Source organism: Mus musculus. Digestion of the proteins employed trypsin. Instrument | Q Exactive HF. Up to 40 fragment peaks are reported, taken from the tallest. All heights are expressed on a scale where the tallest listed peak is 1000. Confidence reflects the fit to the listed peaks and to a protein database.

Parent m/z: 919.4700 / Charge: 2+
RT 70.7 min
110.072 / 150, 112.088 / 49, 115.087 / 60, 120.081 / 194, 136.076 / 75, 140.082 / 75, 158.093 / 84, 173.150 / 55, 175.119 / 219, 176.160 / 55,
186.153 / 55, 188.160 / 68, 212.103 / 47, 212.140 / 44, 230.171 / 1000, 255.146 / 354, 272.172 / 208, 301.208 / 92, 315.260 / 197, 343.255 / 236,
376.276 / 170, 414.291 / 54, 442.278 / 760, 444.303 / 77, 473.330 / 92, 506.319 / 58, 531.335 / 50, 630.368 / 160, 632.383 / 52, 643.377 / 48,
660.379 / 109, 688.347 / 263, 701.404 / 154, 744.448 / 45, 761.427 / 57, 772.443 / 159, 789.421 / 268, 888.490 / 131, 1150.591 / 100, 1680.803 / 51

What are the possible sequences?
{"(+229.16)-LTSEEVFDMDGIPR": "confident"}

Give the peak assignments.
y1 +R 175.119; y2 +P 272.172; y4 +GI 442.278; y6 +MD 688.347; b1 +(+229.16)-L 343.255; b2 +T 444.303; b3 +S 531.335; b4 +E 660.379; b5 +E 789.421; b6 +V 888.490; b8 +FD 1150.591; y1-NH3 158.093; y2-NH3 255.146; a1 315.260; a4 632.383; a5 761.427; Imm-R-NH3 112.088; Imm-F 120.081; whole tag 230.171

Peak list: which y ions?
y1, y2, y4 and y6.